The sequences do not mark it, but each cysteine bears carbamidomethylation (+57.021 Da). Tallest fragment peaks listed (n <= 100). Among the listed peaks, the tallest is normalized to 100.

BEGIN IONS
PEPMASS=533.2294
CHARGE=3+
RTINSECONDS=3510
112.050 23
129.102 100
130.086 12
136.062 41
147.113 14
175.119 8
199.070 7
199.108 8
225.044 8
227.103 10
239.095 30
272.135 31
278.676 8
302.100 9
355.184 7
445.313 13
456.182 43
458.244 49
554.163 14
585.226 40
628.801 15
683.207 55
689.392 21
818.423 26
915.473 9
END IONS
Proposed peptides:
* RDS[+79.9663]DEPEDEGLKK (prob. 99%)
Cleavages seen: 7 of 12
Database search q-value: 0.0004
Organism: Caenorhabditis elegans
Precursor neutral mass: 1596.666 Da
Residues the ladder does not order: R1-D2, S3-D4, D8-E9, G10-K12
Interpreted peaks: 129.102 -> y1-H2O, 683.207 -> b5, 458.244 -> y8^2, 456.182 -> b4-H3PO4, 585.226 -> b5-H3PO4, 272.135 -> b2, 818.423 -> y7, 689.392 -> y6, 147.113 -> y1, 554.163 -> b4, 445.313 -> y4, 130.086 -> y1-NH3, 227.103 -> EP internal, 302.100 -> DEG internal, 915.473 -> y8, 199.108 -> EP-CO internal, 278.676 -> y5-H2O^2

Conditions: Biological source: Caenorhabditis elegans. Recorded for this sample: material: whole animals, neuronal proteins labelled by TurboID; genotype: pkc-1(nj3) loss of function; pan-neuronal TurboID; time: young adult; extract: streptavidin-enriched proteins, phosphopeptides. Proteins were subjected to digestion with trypsin. Acquisition details: instrument Q Exactive HF, fragmentation HCD.